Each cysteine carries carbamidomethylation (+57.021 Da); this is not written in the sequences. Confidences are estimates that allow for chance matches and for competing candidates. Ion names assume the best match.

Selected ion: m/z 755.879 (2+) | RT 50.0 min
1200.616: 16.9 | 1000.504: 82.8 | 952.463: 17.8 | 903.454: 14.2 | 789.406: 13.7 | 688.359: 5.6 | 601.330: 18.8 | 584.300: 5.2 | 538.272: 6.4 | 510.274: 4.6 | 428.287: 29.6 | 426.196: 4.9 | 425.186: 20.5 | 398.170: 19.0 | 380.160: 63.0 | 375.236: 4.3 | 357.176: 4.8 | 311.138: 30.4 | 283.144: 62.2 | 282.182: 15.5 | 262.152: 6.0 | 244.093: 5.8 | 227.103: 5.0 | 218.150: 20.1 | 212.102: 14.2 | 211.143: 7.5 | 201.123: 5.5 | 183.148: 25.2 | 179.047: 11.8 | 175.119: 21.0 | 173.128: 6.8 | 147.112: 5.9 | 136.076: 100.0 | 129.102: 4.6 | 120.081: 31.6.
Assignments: 175.12 y1 | 262.15 y2 | 375.24 y3 | 601.33 y5 | 688.36 y6 | 789.41 y7 | 903.45 y8 | 1000.50 y9 | 1200.62 y11 | 311.14 b2 | 398.17 b3 | 584.30 y5-17 | 380.16 b3-18 | 283.14 a2 | 173.13 SL-28 internal | 183.15 LP-28 internal | 201.12 SL internal | 211.14 LP internal | 212.10 PN internal | 227.10 PE internal | 120.08 Imm-F | 136.08 Imm-Y
Proposed sequence: YFSLPNTSPEISR (0.99)
PTMs: none
Chemical formula: C68H103N17O22
Intensity explained: 79%
Bonds covered: 10 of 12
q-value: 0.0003
Protein: Desmocollin-3 (DSC3, Q14574)
Location: 609-621
Taxon: Homo sapiens
Precursor neutral mass: 1509.743 Da
Stretches of unproven order: Y1-F2, P9-E10

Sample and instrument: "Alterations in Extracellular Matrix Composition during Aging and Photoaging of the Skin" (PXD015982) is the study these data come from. Sampled organism(s): Homo sapiens. Cryo-milled skin was extracted step-wise into a cellular fraction (NaCl/CHAPS), a soluble ECM fraction (chaotrope) and an insoluble ECM fraction (CNBr digest). Each fraction was digested by FASP with trypsin and analysed by nanoLC C18 120-min gradient on an LTQ Orbitrap Velos with top-20 CID. Recorded for this sample: material: skin, hip. The protease here was trypsin. MS instrument: LTQ Orbitrap Velos.